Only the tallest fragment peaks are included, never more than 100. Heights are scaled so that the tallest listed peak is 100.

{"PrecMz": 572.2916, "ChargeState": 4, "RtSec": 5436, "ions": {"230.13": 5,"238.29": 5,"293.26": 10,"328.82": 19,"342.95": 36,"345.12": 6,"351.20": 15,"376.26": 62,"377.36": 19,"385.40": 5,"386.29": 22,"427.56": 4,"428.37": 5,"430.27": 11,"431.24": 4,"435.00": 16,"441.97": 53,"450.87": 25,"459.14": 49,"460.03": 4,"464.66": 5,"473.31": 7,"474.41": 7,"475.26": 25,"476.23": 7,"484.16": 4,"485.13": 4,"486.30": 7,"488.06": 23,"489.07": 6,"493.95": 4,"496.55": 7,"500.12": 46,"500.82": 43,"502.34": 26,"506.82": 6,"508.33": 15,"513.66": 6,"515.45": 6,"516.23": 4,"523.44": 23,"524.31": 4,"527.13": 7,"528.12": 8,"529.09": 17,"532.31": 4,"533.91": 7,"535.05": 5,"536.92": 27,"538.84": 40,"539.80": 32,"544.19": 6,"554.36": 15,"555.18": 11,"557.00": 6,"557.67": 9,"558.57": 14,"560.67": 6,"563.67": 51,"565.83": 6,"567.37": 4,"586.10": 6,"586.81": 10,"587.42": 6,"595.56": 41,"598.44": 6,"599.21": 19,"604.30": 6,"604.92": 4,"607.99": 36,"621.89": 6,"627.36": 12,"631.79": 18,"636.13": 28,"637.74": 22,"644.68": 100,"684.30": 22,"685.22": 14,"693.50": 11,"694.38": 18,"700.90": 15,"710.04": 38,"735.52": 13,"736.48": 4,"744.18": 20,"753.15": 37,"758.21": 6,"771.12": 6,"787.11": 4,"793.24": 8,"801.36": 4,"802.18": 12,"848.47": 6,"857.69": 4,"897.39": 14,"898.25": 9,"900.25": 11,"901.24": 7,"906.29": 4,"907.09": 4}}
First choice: (+229.16)-NSGPVSEVNTGFS(+79.97)PEVK(+229.16)
Est. probability: 99%
Calculated monoisotopic mass: 2285.1346 Da; Precursor mass error: +1.2 ppm; Share of listed intensity explained: 33%; Bond coverage: 10 of 16; Source protein: Serine/arginine repetitive matrix protein 2 (Srrm2, Q8BTI8); Organism: Mus musculus; Observed mass: 2285.137 Da
Fragment annotation: 351.20 is y4++, 376.26 is y1+, 377.36 is y1+ 13C, 475.26 is y2+, 476.23 is y2+ 13C, 488.06 is b3+, 489.07 is b3+ 13C, 500.12 is b8++, 508.33 is y6++, 536.92 is y7++, 604.30 is y3+, 607.99 is b10++, 627.36 is b11-H2O++, 644.68 is y9++, 684.30 is b5+, 700.90 is b12-H2O++, 710.04 is b12++, 802.18 is y12++ or y13-H3PO4++, 897.39 is b15-H2O++, 900.25 is b7+ or y14++

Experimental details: The sample was taken from Mus musculus. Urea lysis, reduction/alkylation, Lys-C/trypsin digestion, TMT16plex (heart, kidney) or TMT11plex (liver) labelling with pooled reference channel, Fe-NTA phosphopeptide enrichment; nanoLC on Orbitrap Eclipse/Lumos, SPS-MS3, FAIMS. Experimental condition: strain: Collaborative Cross strains (mixed in multiplex); material: liver; treatment: fasted 6 hours; extract: Fe-NTA phosphopeptide enrichment; multiplexed samples: male and female mice of 58 Collaborative Cross strains plus pooled reference. Digestion: trypsin. Fragment ions were generated by CID. Expect fragment mass errors of up to 0.5 m/z.